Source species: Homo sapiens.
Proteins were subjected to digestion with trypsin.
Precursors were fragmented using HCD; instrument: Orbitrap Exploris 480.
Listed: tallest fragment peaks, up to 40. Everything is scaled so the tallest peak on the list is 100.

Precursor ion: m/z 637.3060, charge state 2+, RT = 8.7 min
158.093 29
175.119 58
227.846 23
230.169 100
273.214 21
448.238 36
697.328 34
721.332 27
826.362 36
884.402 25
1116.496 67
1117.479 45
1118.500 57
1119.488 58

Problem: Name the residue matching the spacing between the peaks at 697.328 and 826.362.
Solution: gap=129.034; residue=glutamate (E); residue mass=129.043

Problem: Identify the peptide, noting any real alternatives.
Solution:
  (tmt)-W(diox)ESGYNTR, 90%

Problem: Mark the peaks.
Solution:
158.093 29 y1-NH3
175.119 58 y1
227.846 23 ?
230.169 100 whole tag
273.214 21 ?
448.238 36 b1
697.328 34 y6
721.332 27 b4
826.362 36 y7
884.402 25 b5
1116.496 67 ?
1117.479 45 ?
1118.500 57 ?
1119.488 58 ?

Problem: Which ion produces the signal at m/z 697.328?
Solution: The annotation at m/z 697.328 is y6, which stands for the last 6 residues (SGYNTR), charge 1+.

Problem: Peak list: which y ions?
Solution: y1, y6 and y7.

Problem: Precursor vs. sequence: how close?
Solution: Taking 637.3042 as the calculated m/z, the error equals +2.9 ppm.